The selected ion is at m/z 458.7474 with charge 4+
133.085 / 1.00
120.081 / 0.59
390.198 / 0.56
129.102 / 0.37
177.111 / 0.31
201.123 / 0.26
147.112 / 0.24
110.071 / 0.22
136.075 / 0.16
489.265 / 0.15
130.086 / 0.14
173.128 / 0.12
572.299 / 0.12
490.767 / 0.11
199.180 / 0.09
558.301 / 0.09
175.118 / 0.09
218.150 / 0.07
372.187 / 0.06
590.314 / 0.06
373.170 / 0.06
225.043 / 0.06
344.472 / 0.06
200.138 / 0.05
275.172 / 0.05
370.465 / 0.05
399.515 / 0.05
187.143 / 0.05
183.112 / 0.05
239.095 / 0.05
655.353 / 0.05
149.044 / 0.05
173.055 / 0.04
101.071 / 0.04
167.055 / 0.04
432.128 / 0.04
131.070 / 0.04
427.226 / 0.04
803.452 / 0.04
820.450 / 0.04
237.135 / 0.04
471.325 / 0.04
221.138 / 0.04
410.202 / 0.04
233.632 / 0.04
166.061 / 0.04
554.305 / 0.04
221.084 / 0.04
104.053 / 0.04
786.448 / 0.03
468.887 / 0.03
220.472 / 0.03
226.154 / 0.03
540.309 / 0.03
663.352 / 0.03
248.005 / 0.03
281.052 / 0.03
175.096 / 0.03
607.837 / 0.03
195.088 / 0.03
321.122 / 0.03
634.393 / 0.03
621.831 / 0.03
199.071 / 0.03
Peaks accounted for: 147.112 = y1 +K; 218.150 = y2 +A; 275.172 = y3 +G; 390.198 = y4 +N(+0.98); 489.265 = y5 +V; 590.314 = y6 +T; 226.154 = b2 +KP; 427.226 = b4 +SN; 540.309 = b5 +L; 786.448 = b7 +FV; 490.767 = b9²⁺ +HG; 572.299 = b10²⁺ +Y; 621.831 = b11²⁺ +V; 129.102 = y1-H2O; 130.086 = y1-NH3; 200.138 = y2-H2O; 201.123 = y2-NH3; 372.187 = y4-H2O; 373.170 = y4-NH3; 410.202 = b4-NH3; 663.352 = b12-H2O²⁺; 173.055 = internal N(+0.98)G; 195.088 = internal HG; 237.135 = internal VH; 110.071 = H immonium; 120.081 = F immonium; 136.075 = Y immonium
Leading candidate: KPSNLFVHGYVTVN(+0.98)GAK
Posterior probability: 98%
Mods: deamidation on N14
Molecular formula: C84H130N22O24
Calculated monoisotopic mass: 1830.9628 Da
Precursor error: -1.3 ppm
Measured neutral mass: 1830.960 Da
Residues whose order the peaks leave open: K1-P2, S3-N4, F6-V7, H8-G9

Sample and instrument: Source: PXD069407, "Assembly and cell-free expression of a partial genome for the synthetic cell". Sample details: material: cell-free expression reaction (PURE system); time: 16 h at 37 °C; extract: tryptic digest. The digesting enzyme was trypsin. The data come from Q Exactive.